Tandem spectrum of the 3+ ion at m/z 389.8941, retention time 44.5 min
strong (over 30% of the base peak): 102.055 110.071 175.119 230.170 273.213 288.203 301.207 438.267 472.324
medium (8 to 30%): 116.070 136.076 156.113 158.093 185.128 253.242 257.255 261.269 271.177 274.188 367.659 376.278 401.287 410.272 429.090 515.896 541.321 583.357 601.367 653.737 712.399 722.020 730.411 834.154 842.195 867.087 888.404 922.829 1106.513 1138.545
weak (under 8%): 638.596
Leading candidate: [+229.1629]-AHEEAILR (confidence 99%)
Mods: a TMT 6/10/11-plex tag on the N-terminus
Calculated mass: 1166.6611 Da
Bond coverage: 7 of 7
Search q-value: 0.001
Precursor neutral mass: 1166.660 Da
Fragment annotation:
175.119  y1
288.203  y2
401.287  y3
472.324  y4
601.367  y5
730.411  y6
301.207  b1
438.267  b2
158.093  y1-NH3
271.177  y2-NH3
583.357  y5-H2O
712.399  y6-H2O
273.213  a1
410.272  a2
185.128  internal AI
102.055  imm E
110.071  imm H
230.170  tag ion

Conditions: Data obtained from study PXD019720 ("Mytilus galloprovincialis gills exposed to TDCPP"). Species of origin: Mytilus galloprovincialis. Sample details: run type: fraction series; material: gills; mixed conditions: control, solvent control (acetone) and TDCPP 10 µg/L at 7 and 28 days; extract: high pH reversed-phase peptide fraction; fraction: fraction 1. The digestion used trypsin. MS used: LTQ Orbitrap Elite.